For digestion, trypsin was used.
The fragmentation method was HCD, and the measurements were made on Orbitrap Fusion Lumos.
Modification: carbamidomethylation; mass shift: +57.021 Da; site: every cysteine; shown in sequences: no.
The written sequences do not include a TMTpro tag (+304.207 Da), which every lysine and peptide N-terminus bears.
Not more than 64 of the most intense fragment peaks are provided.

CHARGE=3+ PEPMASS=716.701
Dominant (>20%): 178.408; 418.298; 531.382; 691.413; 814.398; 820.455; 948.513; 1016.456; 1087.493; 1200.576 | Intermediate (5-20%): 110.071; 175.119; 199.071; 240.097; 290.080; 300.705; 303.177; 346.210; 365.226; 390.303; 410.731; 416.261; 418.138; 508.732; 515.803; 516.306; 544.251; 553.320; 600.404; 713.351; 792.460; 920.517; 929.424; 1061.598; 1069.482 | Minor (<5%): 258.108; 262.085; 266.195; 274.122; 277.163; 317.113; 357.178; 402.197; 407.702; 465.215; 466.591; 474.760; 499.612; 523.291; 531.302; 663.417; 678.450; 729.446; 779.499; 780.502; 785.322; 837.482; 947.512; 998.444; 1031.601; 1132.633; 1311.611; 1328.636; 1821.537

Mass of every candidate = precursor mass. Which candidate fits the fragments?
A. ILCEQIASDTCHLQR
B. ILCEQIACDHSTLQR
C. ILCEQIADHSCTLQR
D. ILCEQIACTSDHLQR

ILCEQIASDTCHLQR, labeled A.

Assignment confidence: firm
Assignments: 110.071 = imm. H; 175.119 = y1; 240.097 = int EQ-H2O; 258.108 = int EQ; 262.085 = int TC; 274.122 = int LC; 277.163 = y4²⁺; 290.080 = int CE; 303.177 = y2; 357.178 = y5²⁺; 390.303 = a1; 407.702 = y6²⁺; 416.261 = y3; 418.138 = int CEQ; 418.298 = b1; 465.215 = y7²⁺; 508.732 = y8²⁺; 531.382 = b2; 544.251 = y9²⁺; 553.320 = y4; 663.417 = a3; 691.413 = b3; 713.351 = y5; 792.460 = a4; 814.398 = y6; 820.455 = b4; 920.517 = a5; 929.424 = y7; 948.513 = b5; 998.444 = y8-H2O; 1016.456 = y8; 1061.598 = b6; 1069.482 = y9-H2O; 1087.493 = y9; 1132.633 = b7; 1200.576 = y10; 1311.611 = y11-NH3; 1328.636 = y11